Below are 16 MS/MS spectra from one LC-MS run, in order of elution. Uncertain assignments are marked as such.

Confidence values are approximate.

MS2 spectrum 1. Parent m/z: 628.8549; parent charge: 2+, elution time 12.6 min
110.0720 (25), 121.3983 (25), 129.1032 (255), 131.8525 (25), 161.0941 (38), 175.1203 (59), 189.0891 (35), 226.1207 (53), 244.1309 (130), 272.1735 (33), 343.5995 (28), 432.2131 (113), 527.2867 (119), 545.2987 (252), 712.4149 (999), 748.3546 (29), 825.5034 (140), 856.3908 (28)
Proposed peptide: TSDKLPAAQGLR
Match probability: 90%
Chemical formula: C53H93N17O18
Matched peaks: a2 (161.0941); y1 (175.1203); b2 (189.0891); int(DK) (244.1309); b4 (432.2131); b5-H2O (527.2867); b5 (545.2987); y7 (712.4149); y8 (825.5034)

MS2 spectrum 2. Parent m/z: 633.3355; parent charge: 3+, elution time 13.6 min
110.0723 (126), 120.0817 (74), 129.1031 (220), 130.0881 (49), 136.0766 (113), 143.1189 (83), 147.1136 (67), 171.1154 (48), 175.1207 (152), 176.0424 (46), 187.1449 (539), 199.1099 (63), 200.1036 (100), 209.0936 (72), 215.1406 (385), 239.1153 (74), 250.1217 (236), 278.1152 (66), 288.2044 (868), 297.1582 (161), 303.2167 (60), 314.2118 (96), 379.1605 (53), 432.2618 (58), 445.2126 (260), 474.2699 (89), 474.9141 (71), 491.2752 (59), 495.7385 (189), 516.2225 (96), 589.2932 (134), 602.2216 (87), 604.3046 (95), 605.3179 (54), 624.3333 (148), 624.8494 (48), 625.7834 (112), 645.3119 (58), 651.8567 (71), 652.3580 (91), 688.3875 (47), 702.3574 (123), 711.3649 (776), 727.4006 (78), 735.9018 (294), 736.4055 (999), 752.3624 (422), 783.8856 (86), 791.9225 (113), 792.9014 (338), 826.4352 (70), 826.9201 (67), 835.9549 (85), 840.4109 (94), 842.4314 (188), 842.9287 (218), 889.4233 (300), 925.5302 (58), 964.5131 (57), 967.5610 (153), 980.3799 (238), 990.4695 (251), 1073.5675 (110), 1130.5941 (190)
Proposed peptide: TLVYPGHGPATTVGDEKR
Match probability: 99%
Chemical formula: C83H132N24O27
Matched peaks: Imm-H (110.0723); Imm-Y (136.0766); y1 (175.1207); a2 (187.1449); b2 (215.1406); y2 (303.2167); b3 (314.2118); y3 (432.2618); y5 (604.3046); y14-H2O++ (702.3574); y14++ (711.3649); y15-H2O++ (783.8856); y15++ (792.9014); y16++ (842.4314); y16++ M+1 (842.9287); y10 (1073.5675); y11 (1130.5941)
Likely interfering peptide: NYTHYDADIR, charge 2, m/z 634.29; its peaks: b2 (278.1152); y2 (288.2044); y4 (474.2699); b4 (516.2225); y6 (752.3624); y7 (889.4233); b8 (980.3799); y8 (990.4695)

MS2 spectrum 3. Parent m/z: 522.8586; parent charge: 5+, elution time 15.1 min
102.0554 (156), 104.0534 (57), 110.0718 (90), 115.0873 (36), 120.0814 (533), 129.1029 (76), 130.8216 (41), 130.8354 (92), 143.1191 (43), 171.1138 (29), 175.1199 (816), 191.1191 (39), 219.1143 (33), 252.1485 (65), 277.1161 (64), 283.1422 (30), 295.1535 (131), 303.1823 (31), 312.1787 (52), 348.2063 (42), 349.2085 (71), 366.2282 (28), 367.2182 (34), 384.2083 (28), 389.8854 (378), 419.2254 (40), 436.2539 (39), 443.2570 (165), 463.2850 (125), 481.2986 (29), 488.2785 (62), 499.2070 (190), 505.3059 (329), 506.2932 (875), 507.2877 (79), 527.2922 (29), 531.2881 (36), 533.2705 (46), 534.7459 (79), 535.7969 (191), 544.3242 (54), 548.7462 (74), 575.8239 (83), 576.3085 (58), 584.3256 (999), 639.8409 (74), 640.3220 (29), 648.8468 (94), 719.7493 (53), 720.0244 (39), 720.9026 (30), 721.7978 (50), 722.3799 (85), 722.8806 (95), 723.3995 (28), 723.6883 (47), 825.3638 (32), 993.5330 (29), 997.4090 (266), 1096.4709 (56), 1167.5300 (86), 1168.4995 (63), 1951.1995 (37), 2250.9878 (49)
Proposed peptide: MAGHLEGEGDVAFEPGQGAGRPGSKR
Match probability: 90%
Chemical formula: C109H172N36O37S
Matched peaks: Imm-E (102.0554); Imm-M (104.0534); Imm-H (110.0718); Imm-F (120.0814); int(VA-CO) (143.1191); int(VA) (171.1138); y1 (175.1199); int(AF-CO) (191.1191); int(AF) (219.1143); int(PGQ) (283.1422); y12+++ (389.8854); y9++ (443.2570); b10++ (499.2070); y10++ (507.2877); y5-NH3 (527.2922); y11++ (535.7969); y5 (544.3242); b11++ (548.7462); y12++ (584.3256); y13-H2O++ (639.8409); y13++ (648.8468); y14++ (722.3799); y14++ M+1 (722.8806); b8 (825.3638); b10 (997.4090); b11 (1096.4709); b12 (1167.5300)

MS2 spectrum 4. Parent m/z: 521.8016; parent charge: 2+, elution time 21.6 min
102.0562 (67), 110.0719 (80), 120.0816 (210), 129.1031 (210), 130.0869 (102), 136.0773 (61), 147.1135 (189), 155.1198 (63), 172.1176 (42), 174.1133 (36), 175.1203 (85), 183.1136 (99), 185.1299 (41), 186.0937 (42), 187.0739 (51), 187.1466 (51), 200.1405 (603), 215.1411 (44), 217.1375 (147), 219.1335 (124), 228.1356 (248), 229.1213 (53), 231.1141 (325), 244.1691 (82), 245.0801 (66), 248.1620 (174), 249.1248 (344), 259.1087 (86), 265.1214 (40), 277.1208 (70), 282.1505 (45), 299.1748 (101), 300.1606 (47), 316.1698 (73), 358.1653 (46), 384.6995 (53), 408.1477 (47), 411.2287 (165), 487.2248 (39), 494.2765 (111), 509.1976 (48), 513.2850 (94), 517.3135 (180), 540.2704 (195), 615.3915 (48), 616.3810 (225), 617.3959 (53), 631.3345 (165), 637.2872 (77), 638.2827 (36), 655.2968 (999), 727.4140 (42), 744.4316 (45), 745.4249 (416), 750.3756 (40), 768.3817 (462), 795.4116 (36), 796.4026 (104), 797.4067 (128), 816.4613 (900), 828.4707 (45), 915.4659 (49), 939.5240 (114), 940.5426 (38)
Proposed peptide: GIGAELAQGVK
Match probability: 99%
Chemical formula: C45H79N13O15
Matched peaks: Imm-E (102.0562); y1-H2O (129.1031); y1-NH3 (130.0869); y1 (147.1135); a3 (200.1405); b3 (228.1356); b4 (299.1748); p-NH3++ (513.2850); y6 (615.3915); y7-NH3 (727.4140); y7 (744.4316); b9 (797.4067)
Likely interfering peptide: EFIDEYTK, charge 2, m/z 522.75; its peaks: y2 (248.1620); b2 (277.1208); y3 (411.2287); y4 (540.2704); y5 (655.2968); y6 (768.3817)

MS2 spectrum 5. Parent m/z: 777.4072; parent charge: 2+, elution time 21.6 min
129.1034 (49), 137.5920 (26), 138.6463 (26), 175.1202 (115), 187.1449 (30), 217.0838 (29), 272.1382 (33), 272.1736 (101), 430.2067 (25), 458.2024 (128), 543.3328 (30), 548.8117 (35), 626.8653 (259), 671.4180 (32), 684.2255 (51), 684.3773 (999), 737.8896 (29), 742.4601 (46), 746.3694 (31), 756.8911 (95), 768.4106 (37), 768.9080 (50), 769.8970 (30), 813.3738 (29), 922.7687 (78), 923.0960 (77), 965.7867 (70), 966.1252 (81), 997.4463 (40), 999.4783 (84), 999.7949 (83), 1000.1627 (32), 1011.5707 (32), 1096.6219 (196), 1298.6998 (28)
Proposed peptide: ADDRPGAEAILAGAAR
Match probability: 90%
Chemical formula: C64H108N22O23
Matched peaks: y1 (175.1202); int(DR) (272.1382); a4 (430.2067); b4 (458.2024); y12++ (548.8117); y13++ (626.8653); y7 (671.4180); y14++ (684.3773); y8 (742.4601); p-H2O++ (768.4106); p-H2O++ M+1 (768.9080); y12 (1096.6219)

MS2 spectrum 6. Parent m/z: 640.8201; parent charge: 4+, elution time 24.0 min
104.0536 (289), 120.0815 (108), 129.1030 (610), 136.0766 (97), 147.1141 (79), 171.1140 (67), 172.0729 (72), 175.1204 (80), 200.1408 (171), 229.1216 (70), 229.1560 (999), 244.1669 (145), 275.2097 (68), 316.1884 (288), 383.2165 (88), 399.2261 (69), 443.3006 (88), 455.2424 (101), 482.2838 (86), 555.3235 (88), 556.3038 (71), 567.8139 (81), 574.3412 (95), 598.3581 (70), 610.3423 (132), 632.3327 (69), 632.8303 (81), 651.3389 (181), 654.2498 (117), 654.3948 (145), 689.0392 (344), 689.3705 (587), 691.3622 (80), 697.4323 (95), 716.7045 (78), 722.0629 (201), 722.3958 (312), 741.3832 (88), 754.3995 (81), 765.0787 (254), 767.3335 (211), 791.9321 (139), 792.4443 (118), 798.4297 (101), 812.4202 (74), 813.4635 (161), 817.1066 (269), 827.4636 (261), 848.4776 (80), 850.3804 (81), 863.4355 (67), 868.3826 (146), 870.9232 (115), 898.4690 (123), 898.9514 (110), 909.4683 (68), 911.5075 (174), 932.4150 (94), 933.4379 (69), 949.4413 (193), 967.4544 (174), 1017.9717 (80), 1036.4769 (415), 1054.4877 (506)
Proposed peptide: AKVDLAVSFSHPMEGNGMDMAKPK
Match probability: 90%
Chemical formula: C110H178N30O34S3
Matched peaks: Imm-M (104.0536); Imm-F (120.0815); y1-H2O (129.1030); y1 (147.1141); b2 (200.1408); y2 (244.1669); y4 (443.3006); y5 (574.3412); b6 (598.3581); y6 (689.3705); b7 (697.4323); b17++ (870.9232); y17++ (932.4150)

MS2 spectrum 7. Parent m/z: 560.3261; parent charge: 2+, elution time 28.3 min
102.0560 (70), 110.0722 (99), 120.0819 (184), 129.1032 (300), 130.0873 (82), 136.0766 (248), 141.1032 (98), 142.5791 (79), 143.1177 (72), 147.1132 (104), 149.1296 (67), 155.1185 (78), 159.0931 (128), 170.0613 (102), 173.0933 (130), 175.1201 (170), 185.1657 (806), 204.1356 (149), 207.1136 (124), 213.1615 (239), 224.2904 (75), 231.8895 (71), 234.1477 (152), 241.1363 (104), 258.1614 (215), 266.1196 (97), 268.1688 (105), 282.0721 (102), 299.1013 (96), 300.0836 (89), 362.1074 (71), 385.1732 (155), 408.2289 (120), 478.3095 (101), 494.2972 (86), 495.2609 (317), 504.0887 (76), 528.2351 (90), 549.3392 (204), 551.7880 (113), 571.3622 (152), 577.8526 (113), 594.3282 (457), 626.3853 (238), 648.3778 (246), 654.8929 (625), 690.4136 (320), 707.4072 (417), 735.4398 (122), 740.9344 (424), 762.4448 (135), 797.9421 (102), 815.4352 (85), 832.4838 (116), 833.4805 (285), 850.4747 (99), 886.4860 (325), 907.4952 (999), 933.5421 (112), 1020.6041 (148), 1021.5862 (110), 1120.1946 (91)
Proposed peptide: VLGDSVAFAIK
Match probability: 99%
Chemical formula: C52H86N12O15
Matched peaks: Imm-F (120.0819); y1-H2O (129.1032); y1-NH3 (130.0873); y1 (147.1132); a2 (185.1657); b2 (213.1615); y4 (478.3095); y5 (549.3392); y7 (735.4398); y8 (850.4747); y9 (907.4952)

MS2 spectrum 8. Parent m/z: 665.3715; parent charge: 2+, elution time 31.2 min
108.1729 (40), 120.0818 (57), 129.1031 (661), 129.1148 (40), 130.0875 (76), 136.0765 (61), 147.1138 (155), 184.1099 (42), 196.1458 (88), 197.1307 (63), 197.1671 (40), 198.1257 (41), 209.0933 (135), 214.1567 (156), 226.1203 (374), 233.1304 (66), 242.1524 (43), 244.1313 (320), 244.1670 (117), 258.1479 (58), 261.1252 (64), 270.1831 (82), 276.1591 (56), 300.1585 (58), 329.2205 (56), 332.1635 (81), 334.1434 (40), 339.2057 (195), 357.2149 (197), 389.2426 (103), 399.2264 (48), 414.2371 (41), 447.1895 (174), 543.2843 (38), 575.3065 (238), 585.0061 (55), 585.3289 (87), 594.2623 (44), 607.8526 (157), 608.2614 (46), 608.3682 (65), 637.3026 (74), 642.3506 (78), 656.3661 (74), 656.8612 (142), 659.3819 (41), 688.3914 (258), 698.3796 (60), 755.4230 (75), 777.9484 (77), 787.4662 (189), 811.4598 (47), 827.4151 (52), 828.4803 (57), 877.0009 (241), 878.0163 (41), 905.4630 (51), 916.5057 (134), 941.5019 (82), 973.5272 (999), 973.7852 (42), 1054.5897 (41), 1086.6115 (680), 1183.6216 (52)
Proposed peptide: DKLGEVLGELEK
Match probability: 99%
Chemical formula: C58H100N14O21
Matched peaks: y1-H2O (129.1031); y1-NH3 (130.0875); y1 (147.1138); b2-H2O (226.1203); b2 (244.1313); y2-H2O (258.1479); int(VLG) (270.1831); y2 (276.1591); int(LGE) (300.1585); a3 (329.2205); b3-H2O (339.2057); b3 (357.2149); y3 (389.2426); int(LGEV) (399.2264); b4 (414.2371); b5 (543.2843); y5 (575.3065); y11++ (607.8526); b6 (642.3506); p-H2O++ (656.3661); p-NH3++ (656.8612); y6 (688.3914); y7 (787.4662); y8 (916.5057); b9 (941.5019); y9 (973.5272); b10 (1054.5897); y10 (1086.6115); b11 (1183.6216)

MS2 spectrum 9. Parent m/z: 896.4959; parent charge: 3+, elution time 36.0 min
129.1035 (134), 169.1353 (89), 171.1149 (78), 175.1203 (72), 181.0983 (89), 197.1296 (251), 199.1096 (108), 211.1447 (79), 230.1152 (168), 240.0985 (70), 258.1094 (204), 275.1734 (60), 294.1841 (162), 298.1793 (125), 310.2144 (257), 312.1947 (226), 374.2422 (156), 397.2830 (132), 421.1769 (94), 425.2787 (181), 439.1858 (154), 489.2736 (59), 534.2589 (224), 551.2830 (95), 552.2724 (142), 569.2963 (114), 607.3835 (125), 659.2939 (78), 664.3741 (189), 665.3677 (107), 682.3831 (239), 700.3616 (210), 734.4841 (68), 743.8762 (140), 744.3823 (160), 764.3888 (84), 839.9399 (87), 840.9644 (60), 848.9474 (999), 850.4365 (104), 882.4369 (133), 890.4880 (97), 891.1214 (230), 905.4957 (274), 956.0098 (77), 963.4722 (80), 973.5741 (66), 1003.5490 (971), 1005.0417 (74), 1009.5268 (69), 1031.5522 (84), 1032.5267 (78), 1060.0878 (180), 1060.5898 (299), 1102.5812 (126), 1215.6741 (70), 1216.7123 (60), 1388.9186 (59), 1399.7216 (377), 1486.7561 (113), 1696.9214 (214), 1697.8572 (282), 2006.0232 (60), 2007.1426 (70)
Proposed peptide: QEPTLLPVLPLSPAEAGEVKEDVGAK
Match probability: 90%
Chemical formula: C120H199N29O40
Matched peaks: y1-H2O (129.1035); int(PV-CO) (169.1353); int(PT-CO) (171.1149); int(PT-H2O) (181.0983); int(PV) (197.1296); int(PT) (199.1096); int(LP) (211.1447); a2 (230.1152); b2-H2O (240.0985); b2 (258.1094); y3 (275.1734); int(PTL-H2O) (294.1841); int(PLS) (298.1793); int(LPV) (310.2144); int(PTL) (312.1947); y4 (374.2422); int(PTLL) (425.2787); b4-NH3 (439.1858); y5 (489.2736); b5-H2O (551.2830); b5-NH3 (552.2724); b5 (569.2963); int(PVLPLS) (607.3835); b6-H2O (664.3741); b6 (682.3831); y14++ (700.3616); y15++ (743.8762); y15++ M+1 (744.3823); y17-H2O++ (839.9399); y17++ (848.9474); p-H2O+++ (890.4880); y18++ (905.4957); b9-H2O (973.5741); y20++ (1003.5490); y10 (1031.5522); y21++ (1060.0878); y21++ M+1 (1060.5898); y11 (1102.5812); y24++ (1215.6741); y14 (1399.7216); y15 (1486.7561); b17-NH3 (1696.9214)

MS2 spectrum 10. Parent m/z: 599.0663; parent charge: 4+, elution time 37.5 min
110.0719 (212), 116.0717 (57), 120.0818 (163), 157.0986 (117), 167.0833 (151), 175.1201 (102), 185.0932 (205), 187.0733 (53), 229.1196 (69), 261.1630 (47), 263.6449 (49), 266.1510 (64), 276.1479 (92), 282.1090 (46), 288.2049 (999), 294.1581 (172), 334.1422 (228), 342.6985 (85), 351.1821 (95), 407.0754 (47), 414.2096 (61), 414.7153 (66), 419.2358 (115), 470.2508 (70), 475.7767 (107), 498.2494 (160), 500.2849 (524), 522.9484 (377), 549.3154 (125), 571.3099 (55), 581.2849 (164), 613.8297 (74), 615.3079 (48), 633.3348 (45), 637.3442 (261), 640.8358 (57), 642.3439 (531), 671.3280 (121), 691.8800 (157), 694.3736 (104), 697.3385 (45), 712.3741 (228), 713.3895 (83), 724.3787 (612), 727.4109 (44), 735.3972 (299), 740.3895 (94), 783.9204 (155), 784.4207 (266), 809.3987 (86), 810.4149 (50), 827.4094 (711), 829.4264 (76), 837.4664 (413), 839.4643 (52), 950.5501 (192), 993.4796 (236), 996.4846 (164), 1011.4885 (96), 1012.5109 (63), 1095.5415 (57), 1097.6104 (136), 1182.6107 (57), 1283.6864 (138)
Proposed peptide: GVHGFTLDPSVGEFLLSHPDIR
Match probability: 99%
Chemical formula: C109H165N29O32
Matched peaks: Imm-H (110.0719); Imm-F (120.0818); b2 (157.0986); int(PS-H2O) (167.0833); y1 (175.1201); int(PS) (185.0932); int(GE) (187.0733); int(LD) (229.1196); int(FL) (261.1630); b3-H2O (276.1479); y2 (288.2049); b3 (294.1581); int(GEF) (334.1422); b4 (351.1821); b8++ (414.2096); y7++ (419.2358); a5 (470.2508); y8++ (475.7767); b5 (498.2494); y4 (500.2849); y14+++ (522.9484); y9++ (549.3154); b6-H2O (581.2849); y10++ (613.8297); y11-H2O++ (633.3348); y5 (637.3442); y11++ (642.3439); y12++ (691.8800); b7-H2O (694.3736); b7 (712.3741); y6 (724.3787); y13++ (735.3972); b21+++ (740.3895); y14++ (783.9204); y14++ M+1 (784.4207); b8-H2O (809.3987); b8 (827.4094); y7 (837.4664); y8 (950.5501); b10-H2O (993.4796); b10 (1011.4885); y9 (1097.6104); y11 (1283.6864)

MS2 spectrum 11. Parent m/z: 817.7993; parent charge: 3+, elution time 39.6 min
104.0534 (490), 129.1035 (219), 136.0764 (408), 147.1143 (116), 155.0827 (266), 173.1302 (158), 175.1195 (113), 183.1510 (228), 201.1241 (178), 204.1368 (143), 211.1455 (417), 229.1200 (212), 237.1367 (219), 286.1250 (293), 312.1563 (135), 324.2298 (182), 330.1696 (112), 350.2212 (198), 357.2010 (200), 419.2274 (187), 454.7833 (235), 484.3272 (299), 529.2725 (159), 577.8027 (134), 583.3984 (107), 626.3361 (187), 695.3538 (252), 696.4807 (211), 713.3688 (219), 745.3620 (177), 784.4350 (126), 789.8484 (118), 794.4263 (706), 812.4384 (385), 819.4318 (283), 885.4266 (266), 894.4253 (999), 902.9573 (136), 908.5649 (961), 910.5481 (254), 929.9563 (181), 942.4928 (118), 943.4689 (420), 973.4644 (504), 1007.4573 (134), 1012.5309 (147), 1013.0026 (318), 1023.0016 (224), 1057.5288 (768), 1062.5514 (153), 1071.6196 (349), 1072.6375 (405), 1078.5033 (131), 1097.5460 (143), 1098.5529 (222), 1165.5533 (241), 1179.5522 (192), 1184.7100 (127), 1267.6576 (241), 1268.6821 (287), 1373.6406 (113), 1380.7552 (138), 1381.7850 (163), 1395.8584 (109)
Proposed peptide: RTDGISIAGGEPLIYPDIVPLVR
Match probability: 90%
Chemical formula: C111H183N29O33
Matched peaks: Imm-Y (136.0764); y1 (175.1195); int(PLI) (324.2298); y8++ (454.7833); y4 (484.3272); b11++ (529.2725); b12++ (577.8027); y5 (583.3984); y6 (696.4807); b16-NH3++ (812.4384); y8 (908.5649); b11 (1057.5288); y9 (1071.6196); y10 (1184.7100); b13 (1267.6576); b14 (1380.7552)

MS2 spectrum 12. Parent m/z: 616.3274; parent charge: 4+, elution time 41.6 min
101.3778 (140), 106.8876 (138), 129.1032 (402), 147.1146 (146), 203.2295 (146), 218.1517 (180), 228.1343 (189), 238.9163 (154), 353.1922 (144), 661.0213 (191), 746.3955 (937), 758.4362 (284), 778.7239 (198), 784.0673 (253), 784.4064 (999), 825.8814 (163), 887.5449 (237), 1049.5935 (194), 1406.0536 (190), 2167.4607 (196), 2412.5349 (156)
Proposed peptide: LNQEMRDGLQDIYKEIVQAAK
Match probability: 90%
Chemical formula: C106H176N30O35S
Matched peaks: y1-H2O (129.1032); y1 (147.1146); y2 (218.1517); b2 (228.1343); y7 (758.4362); y9 (1049.5935)

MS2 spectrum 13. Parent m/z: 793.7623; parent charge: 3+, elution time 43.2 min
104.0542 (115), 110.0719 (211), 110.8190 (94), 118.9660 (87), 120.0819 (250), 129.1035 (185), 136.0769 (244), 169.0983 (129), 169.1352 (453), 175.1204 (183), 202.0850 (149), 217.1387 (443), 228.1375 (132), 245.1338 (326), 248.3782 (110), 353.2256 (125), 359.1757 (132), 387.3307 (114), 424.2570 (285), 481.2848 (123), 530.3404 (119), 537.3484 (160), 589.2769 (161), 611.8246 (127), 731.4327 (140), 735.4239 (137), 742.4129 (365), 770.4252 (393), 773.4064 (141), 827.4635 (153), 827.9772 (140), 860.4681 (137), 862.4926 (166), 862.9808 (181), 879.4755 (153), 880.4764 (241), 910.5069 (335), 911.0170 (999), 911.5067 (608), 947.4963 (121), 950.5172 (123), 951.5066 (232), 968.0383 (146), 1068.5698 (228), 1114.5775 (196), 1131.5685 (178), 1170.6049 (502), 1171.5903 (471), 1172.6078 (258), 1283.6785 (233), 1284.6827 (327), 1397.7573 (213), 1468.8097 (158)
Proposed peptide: LMNSNPALAAILGYAHPDELLR
Match probability: 90%
Chemical formula: C106H171N29O31S
Matched peaks: Imm-M (104.0542); Imm-H (110.0719); Imm-Y (136.0769); y1 (175.1204); a2 (217.1387); b2 (245.1338); b3 (359.1757); int(PALAA) (424.2570); y4 (530.3404); y6 (742.4129); y7 (879.4755); y17++ (910.5069); y8 (950.5172); y10 (1170.6049); y11 (1283.6785); y11 M+1 (1284.6827)

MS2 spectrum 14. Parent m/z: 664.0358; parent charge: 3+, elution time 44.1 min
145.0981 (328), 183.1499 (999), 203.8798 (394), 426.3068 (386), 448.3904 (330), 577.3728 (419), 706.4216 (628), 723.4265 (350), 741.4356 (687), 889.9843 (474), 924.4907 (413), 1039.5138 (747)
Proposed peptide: KLLAPMSPIDSMEFLLGK
Match probability: 90%
Chemical formula: C91H152N20O25S2
Matched peaks: b4 (426.3068); y5 (577.3728); y6 (706.4216); b7-H2O (723.4265); b7 (741.4356); y8 (924.4907); y9 (1039.5138)

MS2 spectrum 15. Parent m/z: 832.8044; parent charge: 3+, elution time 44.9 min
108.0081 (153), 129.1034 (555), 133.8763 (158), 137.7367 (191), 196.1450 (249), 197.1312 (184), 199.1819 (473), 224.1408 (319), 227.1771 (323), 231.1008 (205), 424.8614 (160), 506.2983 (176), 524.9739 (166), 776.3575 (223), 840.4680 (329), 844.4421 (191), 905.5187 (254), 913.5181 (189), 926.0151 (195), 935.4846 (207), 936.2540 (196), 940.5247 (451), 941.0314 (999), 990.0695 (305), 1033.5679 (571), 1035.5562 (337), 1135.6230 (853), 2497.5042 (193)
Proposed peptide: LLGFSVAEALARPLDVGLTPDSVR
Match probability: 60%
Other candidates: another sequence or form (40%)
Matched peaks: a2 (199.1819); b2 (227.1771); y16++ (840.4680); y8 (844.4421); y18++ (940.5247); y18++ M+1 (941.0314); y20++ (1033.5679); y22++ (1135.6230)

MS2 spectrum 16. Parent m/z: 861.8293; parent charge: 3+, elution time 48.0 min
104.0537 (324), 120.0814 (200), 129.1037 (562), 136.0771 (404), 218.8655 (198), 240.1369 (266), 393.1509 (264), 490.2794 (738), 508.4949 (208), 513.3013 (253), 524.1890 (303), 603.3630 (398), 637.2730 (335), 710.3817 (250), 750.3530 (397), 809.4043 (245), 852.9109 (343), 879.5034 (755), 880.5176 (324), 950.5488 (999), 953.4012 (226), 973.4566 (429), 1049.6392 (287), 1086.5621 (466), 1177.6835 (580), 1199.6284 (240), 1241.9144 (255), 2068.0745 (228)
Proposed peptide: EKVGVPQATNVVALGAVAYLLPFAR
Match probability: 90%
Chemical formula: C120H195N31O32
Matched peaks: Imm-F (120.0814); Imm-Y (136.0771); b2-H2O (240.1369); y4 (490.2794); b5 (513.3013); y5 (603.3630); y7 (879.5034); y8 (950.5488); y11 (1177.6835)

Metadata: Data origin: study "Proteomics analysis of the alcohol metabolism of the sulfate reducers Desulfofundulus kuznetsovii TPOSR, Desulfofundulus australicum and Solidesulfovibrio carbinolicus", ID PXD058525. Label-free proteomics of sulfate-reducing bacteria grown on different alcohols as electron donors, with lactate as a non-alcohol control, to identify the alcohol dehydrogenases and aldehyde oxidoreductases used. Desulfofundulus kuznetsovii TPOSR was grown on methanol, ethanol, propanediols, butanol, pentanol and heptanol, with and without cobalt and vitamin B12. Desulfofundulus australicum and Solidesulfovibrio carbinolicus were grown on methanol, ethanol and lactate, in biological triplicates. Conditions of this sample: material: cells; genotype: wild type; treatment: electron donor: ethanol; dose: 20 mM; medium: sulfate basal medium with cobalt and vitamin B12; time: mid-exponential phase. The proteins had been digested by trypsin. Instrument: Orbitrap Exploris 480, HCD.